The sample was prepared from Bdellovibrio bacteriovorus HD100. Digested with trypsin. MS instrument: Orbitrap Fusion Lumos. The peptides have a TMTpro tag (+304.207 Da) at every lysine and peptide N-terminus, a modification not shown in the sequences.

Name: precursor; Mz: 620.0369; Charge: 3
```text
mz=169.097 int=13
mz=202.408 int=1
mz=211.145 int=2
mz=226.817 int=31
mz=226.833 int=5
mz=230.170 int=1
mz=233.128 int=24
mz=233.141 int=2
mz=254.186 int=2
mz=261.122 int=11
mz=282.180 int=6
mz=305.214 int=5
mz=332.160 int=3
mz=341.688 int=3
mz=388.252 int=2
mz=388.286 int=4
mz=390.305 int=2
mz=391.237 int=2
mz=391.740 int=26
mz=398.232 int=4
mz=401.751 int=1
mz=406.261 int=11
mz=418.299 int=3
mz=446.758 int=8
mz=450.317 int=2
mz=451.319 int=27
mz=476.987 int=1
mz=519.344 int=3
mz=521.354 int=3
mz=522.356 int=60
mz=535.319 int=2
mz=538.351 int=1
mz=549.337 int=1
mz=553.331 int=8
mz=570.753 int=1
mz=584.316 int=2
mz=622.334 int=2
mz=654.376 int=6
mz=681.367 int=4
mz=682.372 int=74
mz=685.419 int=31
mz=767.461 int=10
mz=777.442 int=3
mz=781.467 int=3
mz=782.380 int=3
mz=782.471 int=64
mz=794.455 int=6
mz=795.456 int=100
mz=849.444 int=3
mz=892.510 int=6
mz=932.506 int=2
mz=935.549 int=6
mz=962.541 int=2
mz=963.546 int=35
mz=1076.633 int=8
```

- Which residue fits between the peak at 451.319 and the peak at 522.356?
  The gap amounts to 71.037; the matching residue is alanine (A) at residue mass 71.037.

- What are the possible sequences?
  TFELPALPYAK (prob. 99%)

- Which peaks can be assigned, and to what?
  795.456 b(4), 682.372 b(3), 782.471 y(4), 522.356 y(2), 963.546 b(6), 685.419 y(3), 451.319 y(1), 391.740 y(4)^2, 233.128 internal-PY-CO, 169.097 internal-PA, 406.261 b(1), 261.122 internal-PY, 767.461 a(4), 553.331 b(2), 1076.633 b(7), 935.549 a(6), 892.510 b(5), 654.376 a(3), 282.180 internal-LPA, 305.214 whole tag, 777.442 b(4)-H2O, 332.160 internal-PYA, 211.145 internal-LP, 535.319 b(2)-H2O

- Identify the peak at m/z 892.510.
  Ion b(5) is the peak at m/z 892.510: the first 5 residues (TFELP), charge 1+.

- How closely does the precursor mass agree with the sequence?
  Using the theoretical m/z of 620.0372, one obtains an error of -0.5 ppm.